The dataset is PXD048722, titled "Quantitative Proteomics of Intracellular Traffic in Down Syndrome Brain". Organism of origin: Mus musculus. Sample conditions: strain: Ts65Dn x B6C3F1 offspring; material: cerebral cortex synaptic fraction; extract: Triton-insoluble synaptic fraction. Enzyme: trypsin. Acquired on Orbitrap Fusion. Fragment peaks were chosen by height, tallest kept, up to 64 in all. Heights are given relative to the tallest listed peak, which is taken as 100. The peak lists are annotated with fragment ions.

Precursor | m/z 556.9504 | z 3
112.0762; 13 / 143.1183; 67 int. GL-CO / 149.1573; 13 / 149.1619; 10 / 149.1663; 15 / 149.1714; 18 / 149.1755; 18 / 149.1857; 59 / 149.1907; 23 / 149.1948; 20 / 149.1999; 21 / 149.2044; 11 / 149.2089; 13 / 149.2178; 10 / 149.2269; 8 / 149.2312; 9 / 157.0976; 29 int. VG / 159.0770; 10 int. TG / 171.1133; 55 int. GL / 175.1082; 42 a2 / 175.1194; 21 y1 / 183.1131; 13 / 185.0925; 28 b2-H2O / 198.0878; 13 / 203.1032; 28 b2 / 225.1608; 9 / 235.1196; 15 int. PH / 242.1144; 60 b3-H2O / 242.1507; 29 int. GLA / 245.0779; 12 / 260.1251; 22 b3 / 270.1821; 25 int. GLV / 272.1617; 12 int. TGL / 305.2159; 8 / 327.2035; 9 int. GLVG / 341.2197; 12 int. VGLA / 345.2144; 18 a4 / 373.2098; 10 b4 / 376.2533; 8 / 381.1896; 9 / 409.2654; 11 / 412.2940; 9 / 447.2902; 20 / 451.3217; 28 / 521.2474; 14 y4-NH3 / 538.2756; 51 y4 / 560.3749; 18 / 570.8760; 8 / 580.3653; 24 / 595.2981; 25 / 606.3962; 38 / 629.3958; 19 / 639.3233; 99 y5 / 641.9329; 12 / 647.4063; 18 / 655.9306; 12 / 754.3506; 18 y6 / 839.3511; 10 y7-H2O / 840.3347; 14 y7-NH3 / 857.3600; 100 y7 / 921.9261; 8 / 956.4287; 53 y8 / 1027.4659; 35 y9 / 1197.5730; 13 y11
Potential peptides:
1. TTGLVGLAVCDTPHER, 99%
Modifications: none
Molecular formula: C70H117N21O24S
Share of listed intensity explained: 61%
Bonds covered: 11 of 15
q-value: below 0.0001
Source protein: NADH dehydrogenase [ubiquinone] 1 alpha subcomplex subunit 5 (Ndufa5, Q9CPP6)
Neutral mass: 1667.829 Da
Order not shown by the fragments: G6-L7, P13-E15